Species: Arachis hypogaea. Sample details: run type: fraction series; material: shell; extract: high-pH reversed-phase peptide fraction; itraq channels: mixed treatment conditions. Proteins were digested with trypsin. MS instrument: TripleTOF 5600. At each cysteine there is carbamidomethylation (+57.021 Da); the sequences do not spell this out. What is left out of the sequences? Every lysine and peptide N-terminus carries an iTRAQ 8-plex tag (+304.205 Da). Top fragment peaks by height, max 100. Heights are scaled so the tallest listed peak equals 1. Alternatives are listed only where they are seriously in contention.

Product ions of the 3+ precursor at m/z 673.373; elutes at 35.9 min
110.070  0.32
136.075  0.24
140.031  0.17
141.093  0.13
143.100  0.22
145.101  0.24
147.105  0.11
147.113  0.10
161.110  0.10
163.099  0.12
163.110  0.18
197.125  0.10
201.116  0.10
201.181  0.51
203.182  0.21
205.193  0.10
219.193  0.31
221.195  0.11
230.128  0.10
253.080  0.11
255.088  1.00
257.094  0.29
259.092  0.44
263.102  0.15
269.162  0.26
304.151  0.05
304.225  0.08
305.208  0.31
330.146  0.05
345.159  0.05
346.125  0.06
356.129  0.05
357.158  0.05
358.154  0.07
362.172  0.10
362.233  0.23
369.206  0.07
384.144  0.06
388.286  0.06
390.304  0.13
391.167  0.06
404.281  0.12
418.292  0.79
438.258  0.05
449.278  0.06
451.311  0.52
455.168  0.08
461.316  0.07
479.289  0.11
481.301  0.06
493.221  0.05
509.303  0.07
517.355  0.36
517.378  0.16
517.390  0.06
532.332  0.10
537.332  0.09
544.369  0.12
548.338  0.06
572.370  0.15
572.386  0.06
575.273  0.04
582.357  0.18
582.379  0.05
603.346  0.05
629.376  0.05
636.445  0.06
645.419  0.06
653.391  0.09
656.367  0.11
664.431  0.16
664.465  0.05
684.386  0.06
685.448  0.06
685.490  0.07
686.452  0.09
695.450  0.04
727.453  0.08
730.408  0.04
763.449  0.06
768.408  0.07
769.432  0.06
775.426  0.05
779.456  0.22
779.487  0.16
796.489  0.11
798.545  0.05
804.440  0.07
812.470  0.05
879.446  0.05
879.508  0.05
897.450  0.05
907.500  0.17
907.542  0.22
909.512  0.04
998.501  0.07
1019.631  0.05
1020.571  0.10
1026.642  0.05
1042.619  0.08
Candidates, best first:
1. IVFDQLTEDAMK: confident, 99%
Formula: C76[13C]14H148N20[15N]2O27S
Calculated mass: 2017.1015 Da
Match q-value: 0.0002
Species: Arachis hypogaea
Measured neutral mass: 2017.097 Da
Order not fixed by the main ion series: none
Ions assigned: y1 (451.311); y2 (582.357); y3 (653.391); y4 (768.408); y5 (897.450); y6 (998.501); b1 (418.292); b2 (517.355); b3 (664.431); b4 (779.456); b5 (907.500); y5-H2O (879.446); a1 (390.304); a3 (636.445); cleaved tag (305.208)